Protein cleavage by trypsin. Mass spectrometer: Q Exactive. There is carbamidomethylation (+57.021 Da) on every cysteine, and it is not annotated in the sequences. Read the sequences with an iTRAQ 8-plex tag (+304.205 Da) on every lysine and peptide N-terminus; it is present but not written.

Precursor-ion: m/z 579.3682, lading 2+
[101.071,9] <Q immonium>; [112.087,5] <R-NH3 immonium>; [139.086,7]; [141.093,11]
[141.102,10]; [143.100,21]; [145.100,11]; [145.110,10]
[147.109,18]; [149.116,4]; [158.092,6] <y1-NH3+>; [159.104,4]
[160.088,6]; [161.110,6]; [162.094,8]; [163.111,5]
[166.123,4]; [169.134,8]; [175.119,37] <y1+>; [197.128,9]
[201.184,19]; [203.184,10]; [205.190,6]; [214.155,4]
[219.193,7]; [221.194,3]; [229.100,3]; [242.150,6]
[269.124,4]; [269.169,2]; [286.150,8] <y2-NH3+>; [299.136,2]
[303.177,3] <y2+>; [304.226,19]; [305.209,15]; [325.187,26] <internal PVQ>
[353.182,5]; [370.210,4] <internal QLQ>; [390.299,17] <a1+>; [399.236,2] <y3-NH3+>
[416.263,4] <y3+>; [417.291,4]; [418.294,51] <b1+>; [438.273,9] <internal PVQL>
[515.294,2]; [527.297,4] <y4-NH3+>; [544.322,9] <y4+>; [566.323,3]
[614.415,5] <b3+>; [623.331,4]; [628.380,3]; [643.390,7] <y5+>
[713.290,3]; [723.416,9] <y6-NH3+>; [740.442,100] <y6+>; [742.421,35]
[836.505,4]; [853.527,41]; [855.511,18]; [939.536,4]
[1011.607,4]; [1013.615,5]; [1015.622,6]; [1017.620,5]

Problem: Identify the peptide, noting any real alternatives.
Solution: LPVQLQR (probable, 90%); IPVQLQR (unlikely, 10%)
The I/L forms fit the peaks equally well.